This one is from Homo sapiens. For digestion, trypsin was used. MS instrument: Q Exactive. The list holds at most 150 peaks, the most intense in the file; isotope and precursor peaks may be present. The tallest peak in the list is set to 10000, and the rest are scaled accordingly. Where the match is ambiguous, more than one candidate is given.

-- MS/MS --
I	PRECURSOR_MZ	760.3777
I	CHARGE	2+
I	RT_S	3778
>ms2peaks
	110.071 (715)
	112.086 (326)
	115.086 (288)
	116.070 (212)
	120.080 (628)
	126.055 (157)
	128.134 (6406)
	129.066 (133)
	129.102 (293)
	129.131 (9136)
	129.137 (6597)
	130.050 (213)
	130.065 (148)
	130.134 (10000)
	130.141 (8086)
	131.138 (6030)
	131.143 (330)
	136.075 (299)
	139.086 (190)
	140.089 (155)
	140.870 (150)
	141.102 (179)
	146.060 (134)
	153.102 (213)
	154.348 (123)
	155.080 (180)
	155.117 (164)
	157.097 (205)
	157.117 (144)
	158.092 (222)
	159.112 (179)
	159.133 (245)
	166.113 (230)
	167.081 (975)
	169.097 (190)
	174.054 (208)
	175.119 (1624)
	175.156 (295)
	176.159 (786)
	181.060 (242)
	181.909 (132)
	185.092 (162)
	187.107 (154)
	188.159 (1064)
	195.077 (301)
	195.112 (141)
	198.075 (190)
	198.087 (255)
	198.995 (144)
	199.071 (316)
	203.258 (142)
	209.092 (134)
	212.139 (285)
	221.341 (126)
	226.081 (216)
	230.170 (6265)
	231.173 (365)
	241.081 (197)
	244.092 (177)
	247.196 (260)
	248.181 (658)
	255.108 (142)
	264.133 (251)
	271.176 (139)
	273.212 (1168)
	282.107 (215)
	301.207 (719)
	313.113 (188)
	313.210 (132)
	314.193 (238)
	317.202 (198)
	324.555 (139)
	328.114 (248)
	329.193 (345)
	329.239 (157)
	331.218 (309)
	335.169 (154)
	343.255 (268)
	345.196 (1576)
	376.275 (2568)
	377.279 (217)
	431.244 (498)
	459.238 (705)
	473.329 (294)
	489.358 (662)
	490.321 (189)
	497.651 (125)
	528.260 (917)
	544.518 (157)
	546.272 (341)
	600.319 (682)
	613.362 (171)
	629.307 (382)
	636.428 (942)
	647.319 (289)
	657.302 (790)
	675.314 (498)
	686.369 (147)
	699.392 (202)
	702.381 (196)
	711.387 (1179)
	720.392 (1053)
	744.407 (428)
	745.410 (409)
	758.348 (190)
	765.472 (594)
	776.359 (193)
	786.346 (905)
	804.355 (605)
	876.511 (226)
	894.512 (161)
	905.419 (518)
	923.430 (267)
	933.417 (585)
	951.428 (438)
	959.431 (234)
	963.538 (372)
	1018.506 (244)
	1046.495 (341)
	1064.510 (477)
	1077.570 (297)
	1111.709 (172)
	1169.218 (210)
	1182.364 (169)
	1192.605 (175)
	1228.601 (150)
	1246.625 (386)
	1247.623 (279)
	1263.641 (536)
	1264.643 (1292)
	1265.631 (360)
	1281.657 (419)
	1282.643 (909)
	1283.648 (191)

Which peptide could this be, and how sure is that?
[TMT6plex]-DNS[Phospho]EEFLK[TMT6plex]
How sure: 99%

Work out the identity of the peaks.
130.13: reporter; 129.13: reporter; 130.14: reporter; 129.14: reporter; 128.13: reporter; 230.17: whole tag; 131.14: reporter; 376.28: y1; 345.20: b1; 711.39: precursor-H3PO4++; 636.43: y3; 528.26: b3-H3PO4; 786.35: b5-H3PO4; 657.30: b4-H3PO4; 459.24: b2; 489.36: y2; 120.08: F immonium; 765.47: y4; 933.42: b6-H3PO4; 431.24: a2; 963.54: y6-H3PO4; 231.17: whole tag iso1; 1046.50: b7-H3PO4; 131.14: reporter; 1077.57: y7-H3PO4; 377.28: y1 iso1; 317.20: a1; 894.51: y5

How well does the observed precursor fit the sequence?
Against the calculated m/z of 760.3759, the error is +2.3 ppm.

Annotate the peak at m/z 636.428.
Ion: y3. m/z: 636.428. Corresponds to the last 3 residues (FLK), charge 1+.

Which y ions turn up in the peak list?
y1, y2, y3, y4 and y5.

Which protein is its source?
Ataxin-2 (ATXN2, Q99700), residues 429 to 436.